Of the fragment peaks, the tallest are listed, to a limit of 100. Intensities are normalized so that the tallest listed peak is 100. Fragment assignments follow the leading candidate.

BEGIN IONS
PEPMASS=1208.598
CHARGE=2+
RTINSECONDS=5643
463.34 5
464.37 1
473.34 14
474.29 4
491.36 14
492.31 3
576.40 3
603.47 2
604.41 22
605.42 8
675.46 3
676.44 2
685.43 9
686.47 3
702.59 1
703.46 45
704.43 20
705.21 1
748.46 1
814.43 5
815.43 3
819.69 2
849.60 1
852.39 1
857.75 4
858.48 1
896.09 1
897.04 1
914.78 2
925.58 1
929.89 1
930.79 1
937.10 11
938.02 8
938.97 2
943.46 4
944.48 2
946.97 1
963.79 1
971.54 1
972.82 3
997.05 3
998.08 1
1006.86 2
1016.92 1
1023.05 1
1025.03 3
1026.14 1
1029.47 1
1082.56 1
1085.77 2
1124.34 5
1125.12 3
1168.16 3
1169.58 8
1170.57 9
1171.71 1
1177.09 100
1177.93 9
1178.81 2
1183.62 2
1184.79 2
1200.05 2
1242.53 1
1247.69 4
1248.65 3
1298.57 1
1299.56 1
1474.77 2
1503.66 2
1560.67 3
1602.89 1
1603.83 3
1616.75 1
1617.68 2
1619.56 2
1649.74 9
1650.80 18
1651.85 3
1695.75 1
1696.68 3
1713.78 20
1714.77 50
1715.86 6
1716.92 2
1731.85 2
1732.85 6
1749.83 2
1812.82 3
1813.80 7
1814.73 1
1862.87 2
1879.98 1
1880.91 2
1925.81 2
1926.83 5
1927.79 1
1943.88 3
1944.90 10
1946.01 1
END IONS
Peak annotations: a1 463.34; y5 473.34; y5 M+1 474.29; b1 491.36; b1 M+1 492.31; a2 576.40; b2 604.41; b2 M+1 605.42; a3 675.46; y7 or b3-H2O 685.43; b3 703.46; b3 M+1 704.43; y8 814.43; y8 M+1 815.43; y9 943.46; y9 M+1 944.48; y11 1169.58; b9 1247.69; b9 M+1 1248.65; y17-NH3 1696.68; y17 1713.78; y18 1812.82; b15 1943.88
First choice: (tmtpro)-WIVPGGGM(ox)EPEEEPDGAAVR (secure)
Elemental formula: C99[13C]7H163N25[15N]2O35S | Monoisotopic mass: 2415.1701 Da | Intensity explained: 37% | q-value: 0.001 | Source protein: Diphosphoinositol polyphosphate phosphohydrolase 3-alpha (Nudt11, D3ZYH3) | Residues: 45-64 | Taxon: Rattus norvegicus | Residues the ladder does not order: P4-E9, P10-E11, E13-D15, G16-R20

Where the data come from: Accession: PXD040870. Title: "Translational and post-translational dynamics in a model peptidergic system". Sample origin: Rattus norvegicus. Conditions of this sample: strain: Sprague Dawley; material: supraoptic nucleus (neuronal cell bodies); group: treatments mixed within TMT plex: control and 48 h water deprivation; fraction: 12. Enzymatic digestion was performed using trypsin. Acquired on Orbitrap Fusion Lumos with CID. Low-resolution MS/MS; allow 0.5 m/z on fragment masses.